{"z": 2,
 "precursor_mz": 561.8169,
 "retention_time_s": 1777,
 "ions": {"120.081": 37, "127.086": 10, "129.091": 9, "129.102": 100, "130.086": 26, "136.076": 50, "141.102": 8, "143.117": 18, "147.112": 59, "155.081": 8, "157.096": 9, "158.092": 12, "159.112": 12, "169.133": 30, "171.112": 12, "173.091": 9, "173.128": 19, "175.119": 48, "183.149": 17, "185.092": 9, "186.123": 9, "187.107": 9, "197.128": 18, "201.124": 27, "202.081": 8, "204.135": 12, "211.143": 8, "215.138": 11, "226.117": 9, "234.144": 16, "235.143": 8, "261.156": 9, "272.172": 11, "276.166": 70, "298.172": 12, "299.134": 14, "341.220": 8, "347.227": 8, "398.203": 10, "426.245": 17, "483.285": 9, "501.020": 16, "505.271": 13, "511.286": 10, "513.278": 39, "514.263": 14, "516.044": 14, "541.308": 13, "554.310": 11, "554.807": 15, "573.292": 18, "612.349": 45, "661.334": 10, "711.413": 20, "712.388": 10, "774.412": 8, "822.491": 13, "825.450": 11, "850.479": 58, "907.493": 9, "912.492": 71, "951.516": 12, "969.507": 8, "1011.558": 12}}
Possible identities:
1) LPSNVVSPPGR	0.99
Chemical formula: C49H83N15O15 | Error: -0.1 ppm | Share of listed intensity explained: 28% | Cleavages seen: 8 of 10 | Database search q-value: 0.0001 | Observed mass: 1121.619 Da
Peak assignments:
mz,ion
158.092,y1-NH3+
175.119,y1+
183.149,a2+
211.143,b2+
298.172,b3+
299.134,int PSN
398.203,int PSNV
426.245,y4+
505.271,y10++
511.286,b5+
513.278,y5+
612.349,y6+
711.413,y7+
825.450,y8+
912.492,y9+

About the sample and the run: Species sampled: Arabidopsis thaliana. The study examines how Rubisco large subunit (RbcL) in Arabidopsis is processed at its N-terminus by chloroplast aminopeptidases (MetAP1C, AMPP2) and the acetyltransferase GNAT7. It asks how disrupting this pathway affects Rubisco assembly, stimulation and stability. This dataset is a quantitative proteome analysis related to AMPP2. The digestion used trypsin. The spectra come from Orbitrap Exploris 480, and fragmentation was by HCD.